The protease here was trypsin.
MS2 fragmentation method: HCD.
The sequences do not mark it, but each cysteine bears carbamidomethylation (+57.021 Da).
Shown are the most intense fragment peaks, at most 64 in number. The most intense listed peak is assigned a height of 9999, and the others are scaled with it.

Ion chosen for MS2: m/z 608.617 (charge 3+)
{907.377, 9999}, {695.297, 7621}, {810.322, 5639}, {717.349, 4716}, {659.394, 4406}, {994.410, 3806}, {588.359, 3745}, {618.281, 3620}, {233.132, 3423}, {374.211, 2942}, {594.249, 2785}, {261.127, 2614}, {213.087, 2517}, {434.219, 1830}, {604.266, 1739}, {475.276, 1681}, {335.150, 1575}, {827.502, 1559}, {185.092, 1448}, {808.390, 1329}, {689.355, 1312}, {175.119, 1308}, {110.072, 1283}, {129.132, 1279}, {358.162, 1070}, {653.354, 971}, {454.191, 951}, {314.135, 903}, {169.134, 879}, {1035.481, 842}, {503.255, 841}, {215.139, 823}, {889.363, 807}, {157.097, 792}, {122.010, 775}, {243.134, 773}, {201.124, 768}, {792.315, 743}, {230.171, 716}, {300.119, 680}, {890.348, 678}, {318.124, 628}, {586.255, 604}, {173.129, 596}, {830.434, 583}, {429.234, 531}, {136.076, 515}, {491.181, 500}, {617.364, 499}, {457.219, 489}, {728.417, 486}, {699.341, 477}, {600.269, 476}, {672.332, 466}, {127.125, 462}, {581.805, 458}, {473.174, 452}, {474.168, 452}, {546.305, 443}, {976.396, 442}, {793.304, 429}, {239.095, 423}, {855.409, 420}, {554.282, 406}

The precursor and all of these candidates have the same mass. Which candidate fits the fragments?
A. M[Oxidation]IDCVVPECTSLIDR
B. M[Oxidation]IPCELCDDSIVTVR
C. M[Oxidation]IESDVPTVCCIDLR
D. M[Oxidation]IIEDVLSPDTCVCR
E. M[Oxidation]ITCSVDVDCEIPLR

The answer is D, M[Oxidation]IIEDVLSPDTCVCR. Matches among the b and y ions: 2 for A, 2 for B, 2 for C, 15 for D and 2 for E.

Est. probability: 0.99
Peaks accounted for:
- y1+, 175.119
- y2+, 335.150
- y3+, 434.219
- y4+, 594.249
- y5+, 695.297
- y6+, 810.322
- y7+, 907.377
- y7++, 454.191
- y8+, 994.410
- b2+, 261.127
- b3+, 374.211
- b4+, 503.255
- b5+, 618.281
- b6+, 717.349
- b7+, 830.434
- y2-NH3+, 318.124
- y6-H2O+, 792.315
- y6-NH3+, 793.304
- y7-H2O+, 889.363
- y7-NH3+, 890.348
- y8-H2O+, 976.396
- b5-CH4SO+, 554.282
- b5-H2O+, 600.269
- b6-CH4SO+, 653.354
- b6-H2O+, 699.341
- a2+, 233.132
- a6+, 689.355
- internal SP-CO, 157.097
- internal LS-CO, 173.129
- internal SP, 185.092
- internal LS, 201.124
- internal PD, 213.087
- internal IE-CO, 215.139
- internal IE, 243.134
- internal SPD, 300.119
- internal PDT, 314.135
- internal IED, 358.162
- internal PDTC, 474.168